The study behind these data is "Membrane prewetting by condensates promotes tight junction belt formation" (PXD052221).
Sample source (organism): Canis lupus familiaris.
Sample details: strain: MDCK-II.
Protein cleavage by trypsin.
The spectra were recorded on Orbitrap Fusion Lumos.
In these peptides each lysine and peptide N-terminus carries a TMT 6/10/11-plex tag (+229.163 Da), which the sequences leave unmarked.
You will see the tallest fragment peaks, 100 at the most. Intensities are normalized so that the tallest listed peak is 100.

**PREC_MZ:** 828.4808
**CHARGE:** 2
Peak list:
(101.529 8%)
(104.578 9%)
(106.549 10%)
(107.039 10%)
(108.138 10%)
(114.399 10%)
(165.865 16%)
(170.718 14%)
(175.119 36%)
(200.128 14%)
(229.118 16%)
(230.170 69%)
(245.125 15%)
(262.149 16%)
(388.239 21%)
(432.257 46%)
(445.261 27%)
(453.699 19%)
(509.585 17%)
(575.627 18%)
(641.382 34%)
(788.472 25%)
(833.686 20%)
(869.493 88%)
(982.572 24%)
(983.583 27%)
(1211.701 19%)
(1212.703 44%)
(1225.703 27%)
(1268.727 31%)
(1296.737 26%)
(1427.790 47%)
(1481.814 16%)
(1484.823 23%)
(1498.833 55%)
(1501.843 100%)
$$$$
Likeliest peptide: GTGPVVELLEAVSR
Confidence: confident, 99%
PTMs: only the fixed ones
Formula: C70[13C]4H127N18[15N]O23
Calculated mass: 1654.9457 Da
Error: +0.8 ppm
Intensity explained: 45%
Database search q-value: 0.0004
Measured neutral mass: 1654.947 Da
Fragment assignments: 175.119 [y1]; 262.149 [y2]; 432.257 [y4]; 1211.701 [y11]; 1268.727 [y12]; 388.239 [b2]; 445.261 [b3]; 641.382 [b5]; 869.493 [b7]; 982.572 [b8]; 245.125 [y2-NH3]; 230.170 [tag ion]; 983.583 [b8+i]